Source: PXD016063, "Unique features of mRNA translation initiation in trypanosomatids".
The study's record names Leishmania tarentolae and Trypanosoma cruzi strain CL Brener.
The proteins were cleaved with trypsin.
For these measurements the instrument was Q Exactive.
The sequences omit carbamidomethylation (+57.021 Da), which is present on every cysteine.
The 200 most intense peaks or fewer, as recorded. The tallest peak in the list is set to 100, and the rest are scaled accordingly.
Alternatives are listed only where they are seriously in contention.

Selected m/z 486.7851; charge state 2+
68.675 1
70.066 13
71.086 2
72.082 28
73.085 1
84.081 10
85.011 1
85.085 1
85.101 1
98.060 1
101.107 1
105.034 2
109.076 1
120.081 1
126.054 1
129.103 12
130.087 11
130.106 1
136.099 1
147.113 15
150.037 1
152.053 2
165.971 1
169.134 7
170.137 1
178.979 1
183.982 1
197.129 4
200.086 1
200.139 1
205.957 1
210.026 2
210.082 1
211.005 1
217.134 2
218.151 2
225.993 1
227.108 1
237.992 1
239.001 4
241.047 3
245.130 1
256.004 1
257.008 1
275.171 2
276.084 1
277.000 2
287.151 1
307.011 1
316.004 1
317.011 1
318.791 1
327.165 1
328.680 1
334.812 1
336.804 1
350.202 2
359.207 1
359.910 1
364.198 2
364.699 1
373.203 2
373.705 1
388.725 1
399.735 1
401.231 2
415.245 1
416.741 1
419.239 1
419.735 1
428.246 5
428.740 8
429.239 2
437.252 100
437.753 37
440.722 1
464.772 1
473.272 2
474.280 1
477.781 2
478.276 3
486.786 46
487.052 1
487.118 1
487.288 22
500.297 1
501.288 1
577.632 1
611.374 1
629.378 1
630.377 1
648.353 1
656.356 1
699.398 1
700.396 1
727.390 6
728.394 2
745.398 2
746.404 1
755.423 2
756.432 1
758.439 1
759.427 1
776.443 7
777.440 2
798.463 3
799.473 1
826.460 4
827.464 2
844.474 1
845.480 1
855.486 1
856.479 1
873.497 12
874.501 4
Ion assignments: 147.113 = y1+ | 218.151 = y2+ | 275.171 = y3+ | 473.272 = y5+ | 629.378 = y6+ | 776.443 = y7+ | 388.725 = y7++ | 873.497 = y8+ | 437.252 = y8++ | 197.129 = b2+ | 500.297 = b4+ | 755.423 = b7+ | 826.460 = b8+ | 129.103 = y1-H2O+ | 130.087 = y1-NH3+ | 200.139 = y2-H2O+ | 758.439 = y7-H2O+ | 855.486 = y8-H2O+ | 428.246 = y8-H2O++ | 428.740 = y8-NH3++ | 169.134 = a2+ | 798.463 = a8+ | 477.781 = p-H2O++ | 478.276 = p-NH3++ | 486.786 = p++ | 217.134 = PF-CO internal | 245.130 = PF internal | 327.165 = PTGA internal | 401.231 = PFR internal | 656.356 = PFRPTG internal | 70.066 = imm. P | 72.082 = imm. V | 84.081 = imm. K-NH3 | 101.107 = imm. K | 120.081 = imm. F | 73.085 = imm. V isotope | 85.085 = imm. K-NH3 isotope | 130.106 = y1-H2O+ isotope | 170.137 = a2+ isotope | 429.239 = y8-NH3++ isotope | 437.753 = y8++ isotope | 487.288 = p++ isotope | 630.377 = y6+ isotope | 756.432 = b7+ isotope | 777.440 = y7+ isotope | 799.473 = a8+ isotope | 827.464 = b8+ isotope | 874.501 = y8+ isotope
First choice: VPFRPTGAK
Confidence: 99%
Molecular formula: C45H73N13O11; Monoisotopic mass: 971.5553 Da; Share of listed intensity explained: 86%; Protein: 40S ribosomal protein S26 (Tc00.1047053503801.20, Q4CYE4); Residues: 104-112; Stretches of unproven order: P5-T6